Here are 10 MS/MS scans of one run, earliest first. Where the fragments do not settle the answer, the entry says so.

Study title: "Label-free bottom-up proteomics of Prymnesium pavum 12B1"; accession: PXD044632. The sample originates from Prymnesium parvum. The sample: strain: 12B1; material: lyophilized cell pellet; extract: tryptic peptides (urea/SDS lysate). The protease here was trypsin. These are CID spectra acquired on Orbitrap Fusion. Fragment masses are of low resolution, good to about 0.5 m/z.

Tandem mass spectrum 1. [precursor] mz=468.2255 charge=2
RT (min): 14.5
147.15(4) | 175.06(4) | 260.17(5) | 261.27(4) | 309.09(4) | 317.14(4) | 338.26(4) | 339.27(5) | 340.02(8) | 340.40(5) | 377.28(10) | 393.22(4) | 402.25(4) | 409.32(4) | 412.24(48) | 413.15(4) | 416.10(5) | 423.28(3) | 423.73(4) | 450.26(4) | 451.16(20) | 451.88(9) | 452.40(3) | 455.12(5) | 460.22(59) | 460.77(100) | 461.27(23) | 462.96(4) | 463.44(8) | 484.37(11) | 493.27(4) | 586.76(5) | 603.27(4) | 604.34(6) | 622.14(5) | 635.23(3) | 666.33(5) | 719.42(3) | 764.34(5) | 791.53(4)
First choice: MEAESAGLK, strong
Matched peaks:
604.34: y6
260.17: y2
147.15: y1
338.26: y7^2
317.14: y3

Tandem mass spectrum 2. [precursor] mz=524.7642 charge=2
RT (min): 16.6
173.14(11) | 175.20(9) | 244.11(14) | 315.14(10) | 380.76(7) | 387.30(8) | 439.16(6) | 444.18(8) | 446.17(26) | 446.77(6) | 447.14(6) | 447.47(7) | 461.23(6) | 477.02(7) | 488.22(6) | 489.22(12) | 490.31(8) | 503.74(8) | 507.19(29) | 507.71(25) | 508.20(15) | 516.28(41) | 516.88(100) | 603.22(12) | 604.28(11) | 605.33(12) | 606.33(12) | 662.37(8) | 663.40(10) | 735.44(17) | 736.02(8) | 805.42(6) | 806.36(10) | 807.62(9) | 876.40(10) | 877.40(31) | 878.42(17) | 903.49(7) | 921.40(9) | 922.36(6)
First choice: not identified

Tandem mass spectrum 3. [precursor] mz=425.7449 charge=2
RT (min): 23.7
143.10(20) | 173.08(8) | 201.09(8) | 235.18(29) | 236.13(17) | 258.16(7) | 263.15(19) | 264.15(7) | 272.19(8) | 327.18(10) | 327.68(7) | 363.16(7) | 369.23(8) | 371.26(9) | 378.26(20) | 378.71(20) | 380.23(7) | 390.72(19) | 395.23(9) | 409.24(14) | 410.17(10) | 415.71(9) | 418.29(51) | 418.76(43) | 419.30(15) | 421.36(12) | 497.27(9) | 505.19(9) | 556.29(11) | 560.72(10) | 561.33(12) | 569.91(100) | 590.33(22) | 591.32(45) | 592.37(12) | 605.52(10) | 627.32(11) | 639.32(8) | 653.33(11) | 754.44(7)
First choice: RTLAYAR, weak
Matched peaks:
409.24: y3
605.52: b5
371.26: b3
258.16: b2

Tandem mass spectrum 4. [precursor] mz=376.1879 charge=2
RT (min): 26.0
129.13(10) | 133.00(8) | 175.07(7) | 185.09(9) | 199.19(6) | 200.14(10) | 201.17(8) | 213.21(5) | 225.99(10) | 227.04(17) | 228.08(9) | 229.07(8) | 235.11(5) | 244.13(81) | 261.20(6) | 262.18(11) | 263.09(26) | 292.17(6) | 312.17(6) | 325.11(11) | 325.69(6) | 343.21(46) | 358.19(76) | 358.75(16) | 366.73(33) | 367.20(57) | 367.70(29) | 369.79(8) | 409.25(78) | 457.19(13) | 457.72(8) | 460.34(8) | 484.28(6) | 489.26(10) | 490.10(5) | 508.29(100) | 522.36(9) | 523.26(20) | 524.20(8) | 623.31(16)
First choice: GGDIFSR, very weak; [Acetyl]-SVGGFSR, very weak
Different peptides fit this precursor.
Matched peaks (best match):
409.25: y3
367.20: p-H2O^2
343.21: b4
262.18: y2
325.11: b4-H2O
522.36: y4
175.07: y1

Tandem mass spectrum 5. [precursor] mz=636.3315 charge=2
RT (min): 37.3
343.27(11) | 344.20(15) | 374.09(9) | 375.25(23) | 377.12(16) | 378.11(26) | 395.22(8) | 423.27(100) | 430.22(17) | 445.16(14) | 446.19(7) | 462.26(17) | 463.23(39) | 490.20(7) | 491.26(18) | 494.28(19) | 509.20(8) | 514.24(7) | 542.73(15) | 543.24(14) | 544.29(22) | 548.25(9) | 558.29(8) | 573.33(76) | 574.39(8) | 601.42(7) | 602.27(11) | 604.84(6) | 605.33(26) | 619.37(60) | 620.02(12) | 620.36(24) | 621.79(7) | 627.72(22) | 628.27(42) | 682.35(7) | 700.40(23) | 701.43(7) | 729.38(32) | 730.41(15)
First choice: not identified

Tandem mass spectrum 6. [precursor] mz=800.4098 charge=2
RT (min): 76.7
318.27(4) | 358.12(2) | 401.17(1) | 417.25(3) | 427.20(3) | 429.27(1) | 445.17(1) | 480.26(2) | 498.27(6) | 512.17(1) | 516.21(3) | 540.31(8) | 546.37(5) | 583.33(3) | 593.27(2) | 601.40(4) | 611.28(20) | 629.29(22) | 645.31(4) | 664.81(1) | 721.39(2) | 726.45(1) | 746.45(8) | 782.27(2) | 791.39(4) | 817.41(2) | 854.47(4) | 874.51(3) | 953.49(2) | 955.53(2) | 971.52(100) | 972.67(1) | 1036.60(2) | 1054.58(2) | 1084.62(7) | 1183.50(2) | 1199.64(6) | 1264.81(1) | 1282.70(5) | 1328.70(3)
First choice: GGGSIGSLFPAAAPAGGGR, weak; GGGSIGSLPFAAAPAGGGR, very weak
These differ by one swap of neighbours.
Matched peaks (best match):
971.52: y11
629.29: b8
611.28: b8-H2O
1084.62: y12
498.27: b7-H2O
601.40: a8
791.39: p-H2O^2
516.21: b7
417.25: y5
972.67: y11 13C

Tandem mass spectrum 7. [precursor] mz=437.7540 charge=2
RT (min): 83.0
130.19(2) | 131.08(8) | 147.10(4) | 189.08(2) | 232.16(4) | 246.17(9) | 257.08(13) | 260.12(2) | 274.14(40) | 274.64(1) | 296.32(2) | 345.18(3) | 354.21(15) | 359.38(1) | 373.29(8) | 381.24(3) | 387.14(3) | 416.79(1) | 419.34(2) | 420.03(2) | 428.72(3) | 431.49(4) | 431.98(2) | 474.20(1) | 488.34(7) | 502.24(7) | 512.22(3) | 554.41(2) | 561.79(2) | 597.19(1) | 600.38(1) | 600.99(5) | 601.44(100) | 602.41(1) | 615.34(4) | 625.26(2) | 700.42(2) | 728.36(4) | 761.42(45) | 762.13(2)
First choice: IC[Carbamidomethyl]LDILK, strong
Matched peaks:
601.44: y5
761.42: y6
274.14: b2
257.08: b2-NH3
246.17: a2
373.29: y3
488.34: y4
502.24: b4
147.10: y1
728.36: b6
615.34: b5
428.72: p-H2O^2
381.24: y6^2
387.14: b3
260.12: y2
602.41: y5 13C

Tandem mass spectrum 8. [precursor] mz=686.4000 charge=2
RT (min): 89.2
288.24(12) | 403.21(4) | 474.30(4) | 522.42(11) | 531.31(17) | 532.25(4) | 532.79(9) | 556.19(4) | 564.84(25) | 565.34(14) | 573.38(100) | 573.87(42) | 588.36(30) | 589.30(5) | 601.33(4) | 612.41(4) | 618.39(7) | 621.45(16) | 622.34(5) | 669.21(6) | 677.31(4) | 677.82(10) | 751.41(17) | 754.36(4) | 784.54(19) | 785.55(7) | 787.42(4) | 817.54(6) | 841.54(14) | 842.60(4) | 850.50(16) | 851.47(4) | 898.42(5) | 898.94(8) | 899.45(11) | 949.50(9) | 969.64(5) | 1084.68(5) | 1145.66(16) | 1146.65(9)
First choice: none found

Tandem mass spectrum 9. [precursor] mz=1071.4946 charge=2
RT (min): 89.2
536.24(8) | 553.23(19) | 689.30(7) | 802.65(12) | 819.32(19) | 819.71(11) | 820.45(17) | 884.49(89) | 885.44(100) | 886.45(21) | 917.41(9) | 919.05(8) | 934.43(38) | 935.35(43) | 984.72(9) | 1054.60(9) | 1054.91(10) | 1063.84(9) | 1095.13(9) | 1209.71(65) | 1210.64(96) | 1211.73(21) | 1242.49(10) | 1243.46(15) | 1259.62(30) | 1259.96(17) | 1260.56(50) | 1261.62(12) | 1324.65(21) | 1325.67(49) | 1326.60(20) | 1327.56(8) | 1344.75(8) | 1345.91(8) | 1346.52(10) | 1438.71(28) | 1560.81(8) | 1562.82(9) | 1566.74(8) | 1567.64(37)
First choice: unassigned

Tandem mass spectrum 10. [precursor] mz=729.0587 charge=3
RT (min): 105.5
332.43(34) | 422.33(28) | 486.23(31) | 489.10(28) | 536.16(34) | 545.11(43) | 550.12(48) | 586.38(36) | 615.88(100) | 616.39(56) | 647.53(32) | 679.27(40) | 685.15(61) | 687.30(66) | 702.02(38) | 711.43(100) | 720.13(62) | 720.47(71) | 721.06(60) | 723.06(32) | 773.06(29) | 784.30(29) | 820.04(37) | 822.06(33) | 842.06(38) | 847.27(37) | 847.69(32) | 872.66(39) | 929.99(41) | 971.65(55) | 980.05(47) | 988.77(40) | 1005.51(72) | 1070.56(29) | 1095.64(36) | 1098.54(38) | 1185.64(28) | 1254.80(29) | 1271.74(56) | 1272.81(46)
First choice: unidentified